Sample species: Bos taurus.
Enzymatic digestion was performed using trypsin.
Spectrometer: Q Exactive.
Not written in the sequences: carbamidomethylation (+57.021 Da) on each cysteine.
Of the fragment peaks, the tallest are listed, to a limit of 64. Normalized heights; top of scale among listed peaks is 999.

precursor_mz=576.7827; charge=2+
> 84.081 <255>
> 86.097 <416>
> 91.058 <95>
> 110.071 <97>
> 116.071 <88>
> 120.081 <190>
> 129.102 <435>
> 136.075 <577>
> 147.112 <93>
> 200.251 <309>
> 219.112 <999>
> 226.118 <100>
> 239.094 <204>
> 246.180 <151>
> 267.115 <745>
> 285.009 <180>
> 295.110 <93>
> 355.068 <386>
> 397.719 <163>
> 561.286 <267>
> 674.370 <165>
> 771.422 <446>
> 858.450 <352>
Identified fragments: Imm-K-NH3 (84.081); Imm-L/I (86.097); y(1)-H2O (129.102); Imm-Y (136.075); y(1) (147.112); y(2) (246.180); a(2) (267.115); b(2) (295.110); y(5) (561.286); y(6) (674.370); y(7) (771.422); y(8) (858.450)
Sequence: YMSPLGEEVK
Confidence in the match: secure, 99%
Calculated monoisotopic mass: 1151.5533 Da | Error: -2.1 ppm | Intensity explained: 59% | Stretches of unproven order: Y1-M2, G6-E8